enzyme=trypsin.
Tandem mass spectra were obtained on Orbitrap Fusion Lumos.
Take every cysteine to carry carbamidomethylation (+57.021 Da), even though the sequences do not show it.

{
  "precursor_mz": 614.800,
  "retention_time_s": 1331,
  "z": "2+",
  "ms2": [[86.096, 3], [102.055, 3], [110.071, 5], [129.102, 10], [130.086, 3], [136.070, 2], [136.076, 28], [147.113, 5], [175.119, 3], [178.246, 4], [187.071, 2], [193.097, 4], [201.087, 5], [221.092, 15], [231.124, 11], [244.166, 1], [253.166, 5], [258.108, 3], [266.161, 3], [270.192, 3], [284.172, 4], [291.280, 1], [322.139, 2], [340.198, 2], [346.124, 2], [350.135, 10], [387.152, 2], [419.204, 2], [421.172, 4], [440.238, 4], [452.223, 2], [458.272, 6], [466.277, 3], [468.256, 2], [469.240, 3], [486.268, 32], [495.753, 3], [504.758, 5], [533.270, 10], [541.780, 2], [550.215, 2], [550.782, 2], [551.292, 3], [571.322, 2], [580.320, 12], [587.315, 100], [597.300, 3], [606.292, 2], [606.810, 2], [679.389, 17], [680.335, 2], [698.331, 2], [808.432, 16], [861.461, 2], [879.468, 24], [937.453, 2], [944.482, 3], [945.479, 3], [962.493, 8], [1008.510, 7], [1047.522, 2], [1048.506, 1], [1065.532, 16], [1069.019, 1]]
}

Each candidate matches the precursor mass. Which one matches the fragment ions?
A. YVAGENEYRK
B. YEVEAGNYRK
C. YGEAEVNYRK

C
Match counts for b and y ions: 4 for A, 5 for B and 16 for C.

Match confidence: 0.99
Annotated peaks: 102.055: imm(E); 129.102: y1-H2O; 130.086: y1-NH3; 136.076: imm(Y); 147.113: y1; 187.071: internal GE; 193.097: a2; 201.087: internal EA; 221.092: b2; 258.108: internal GEA; 322.139: a3; 340.198: y5++; 350.135: b3; 387.152: internal GEAE; 421.172: b4; 440.238: y7++; 466.277: y3; 495.753: y8-H2O++; 504.758: y8++; 533.270: y9++; 550.215: b5; 580.320: y4; 606.292: precursor-NH3++; 679.389: y5; 808.432: y6; 861.461: y7-H2O; 879.468: y7; 1008.510: y8; 1047.522: y9-H2O; 1048.506: y9-NH3; 1065.532: y9